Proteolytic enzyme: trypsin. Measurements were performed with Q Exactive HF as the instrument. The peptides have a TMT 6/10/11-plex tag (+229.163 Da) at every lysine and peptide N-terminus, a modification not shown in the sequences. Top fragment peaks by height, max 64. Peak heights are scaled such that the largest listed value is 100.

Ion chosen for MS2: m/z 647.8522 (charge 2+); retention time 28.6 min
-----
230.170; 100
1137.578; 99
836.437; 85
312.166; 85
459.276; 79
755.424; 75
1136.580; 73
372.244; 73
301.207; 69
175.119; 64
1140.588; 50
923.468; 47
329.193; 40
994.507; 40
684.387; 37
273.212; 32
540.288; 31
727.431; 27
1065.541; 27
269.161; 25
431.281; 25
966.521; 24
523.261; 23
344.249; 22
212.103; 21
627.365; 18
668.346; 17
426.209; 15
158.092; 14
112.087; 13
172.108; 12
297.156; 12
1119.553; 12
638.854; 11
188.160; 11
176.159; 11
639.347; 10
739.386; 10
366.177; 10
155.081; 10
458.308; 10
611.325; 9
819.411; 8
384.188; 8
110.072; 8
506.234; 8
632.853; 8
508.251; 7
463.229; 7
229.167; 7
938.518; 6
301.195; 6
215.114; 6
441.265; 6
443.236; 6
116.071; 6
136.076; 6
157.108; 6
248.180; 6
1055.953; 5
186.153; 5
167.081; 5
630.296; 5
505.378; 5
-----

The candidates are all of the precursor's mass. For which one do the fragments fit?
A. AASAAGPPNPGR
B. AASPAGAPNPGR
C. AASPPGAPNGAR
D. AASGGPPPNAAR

B. Count of matched b and y ions: 12 for A, 17 for B, 8 for C and 7 for D.

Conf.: confident, 99%
Peak identities: imm. R-NH3 (112.087), int. PG (155.081), y(1)-H2O (157.108), y(1)-NH3 (158.092), y(1) (175.119), int. PN (212.103), y(2)-NH3 (215.114), intact tag (230.170), a(1) (273.212), int. PAGA (297.156), b(1) (301.207), y(3)-NH3 (312.166), y(3) (329.193), a(2) (344.249), int. PNPG (366.177), b(2) (372.244), y(4)-NH3 (426.209), a(3) (431.281), b(3)-H2O (441.265), y(4) (443.236), b(3) (459.276), int. PAGAPN (508.251), y(5)-NH3 (523.261), y(5) (540.288), y(6) (611.325), b(5) (627.365), prec-H2O^2 (638.854), prec-NH3^2 (639.347), y(7) (668.346), b(6) (684.387), a(7) (727.431), y(8) (739.386), b(7) (755.424), y(9)-NH3 (819.411), y(9) (836.437), y(10) (923.468), a(9) (938.518), b(9) (966.521), y(11) (994.507)